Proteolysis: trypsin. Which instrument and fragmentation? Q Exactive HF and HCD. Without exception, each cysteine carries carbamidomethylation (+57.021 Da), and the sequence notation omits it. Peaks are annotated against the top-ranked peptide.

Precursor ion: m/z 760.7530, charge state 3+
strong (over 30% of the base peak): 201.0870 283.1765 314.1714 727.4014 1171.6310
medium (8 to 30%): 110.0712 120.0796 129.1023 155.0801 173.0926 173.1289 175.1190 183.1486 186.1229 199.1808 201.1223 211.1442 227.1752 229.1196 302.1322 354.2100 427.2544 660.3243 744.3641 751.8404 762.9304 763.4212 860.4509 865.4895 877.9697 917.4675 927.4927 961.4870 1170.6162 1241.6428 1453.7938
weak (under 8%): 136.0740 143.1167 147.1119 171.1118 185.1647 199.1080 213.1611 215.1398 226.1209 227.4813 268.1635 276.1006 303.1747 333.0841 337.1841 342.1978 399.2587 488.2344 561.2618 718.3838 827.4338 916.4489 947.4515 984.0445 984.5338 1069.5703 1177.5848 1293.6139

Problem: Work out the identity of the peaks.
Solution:
y10 1171.6310
internal PGK 283.1765
b3 314.1714
b2 201.0870
y13++ 727.4014
y16++ 877.9697
y13 1453.7938
y17++ 927.4927
y8 961.4870
internal PI-CO 183.1486
internal VT 201.1223
b4 427.2544
y1 175.1190
internal GK 186.1229
internal LL 227.1752
a2 173.0926
y14++ 762.9304
internal VT-CO 173.1289
internal APGK 354.2100
y5 660.3243
internal PI 211.1442
internal VE 229.1196
y7 860.4509
internal TEA 302.1322
internal PG 155.0801
y6-NH3 744.3641
internal LL-CO 199.1808
internal LV-CO 185.1647
y4 561.2618
internal LV 213.1611
y2 303.1747
y18++ 984.0445
internal IT 215.1398
a4 399.2587
y15++ 827.4338

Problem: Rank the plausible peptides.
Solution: AELLVTEAPGKPITVTVEEQR
Certainty: 0.99

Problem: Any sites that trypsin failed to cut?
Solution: No missed sites.

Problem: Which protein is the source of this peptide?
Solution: Basement membrane-specific heparan sulfate proteoglycan core protein (HSPG2, A0AAA9TDR0), residues 1761 to 1781.

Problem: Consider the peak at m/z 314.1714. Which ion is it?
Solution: The ion b3 accounts for m/z 314.1714: the first 3 residues (AEL), charge 1+.